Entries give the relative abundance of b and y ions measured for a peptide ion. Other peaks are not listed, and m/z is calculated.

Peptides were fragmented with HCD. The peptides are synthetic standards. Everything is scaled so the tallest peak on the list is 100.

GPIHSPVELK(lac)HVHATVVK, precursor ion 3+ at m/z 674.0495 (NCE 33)
1) [890.521, 17] "y8"
2) [876.991, 14] "y15 2+"
3) [808.462, 24] "y14 2+"
4) [764.946, 42] "y13 2+"
5) [753.462, 14] "y7"
6) [752.407, 15] "b13 2+"
7) [654.393, 32] "y6"
8) [492.257, 29] "b5"
9) [446.297, 17] "y4"
10) [405.224, 19] "b4"
11) [377.235, 16] "y7 2+"
12) [246.181, 25] "y2"
13) [173.128, 20] "y3 2+"
14) [155.081, 46] "b2"
15) [147.113, 100] "y1"

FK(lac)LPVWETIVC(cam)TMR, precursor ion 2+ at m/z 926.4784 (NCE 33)
1) [657.397, 2] "b5"
2) [558.329, 1] "b4"
3) [461.276, 29] "b3"
4) [407.207, 3] "y3"
5) [348.192, 100] "b2"
6) [306.159, 2] "y2"
7) [175.119, 6] "y1"

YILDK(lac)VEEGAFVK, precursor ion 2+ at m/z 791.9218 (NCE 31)
1) [1436.731, 1] "b12"
2) [1419.773, 3] "y12"
3) [1306.689, 65] "y11"
4) [1193.605, 62] "y10"
5) [1190.594, 1] "b10"
6) [1078.578, 27] "y9"
7) [1062.535, 3] "b8"
8) [933.493, 2] "b7"
9) [878.462, 65] "y8"
10) [804.450, 7] "b6"
11) [779.393, 51] "y7"
12) [718.869, 2] "b12 2+"
13) [705.382, 8] "b5"
14) [653.848, 4] "y11 2+"
15) [650.351, 34] "y6"
16) [597.306, 9] "y10 2+"
17) [539.793, 17] "y9 2+"
18) [531.771, 1] "b8 2+"
19) [521.308, 34] "y5"
20) [505.266, 13] "b4"
21) [464.287, 11] "y4"
22) [439.735, 1] "y8 2+"
23) [393.250, 23] "y3"
24) [390.239, 14] "b3"
25) [277.155, 100] "b2"
26) [246.181, 16] "y2"
27) [147.113, 34] "y1"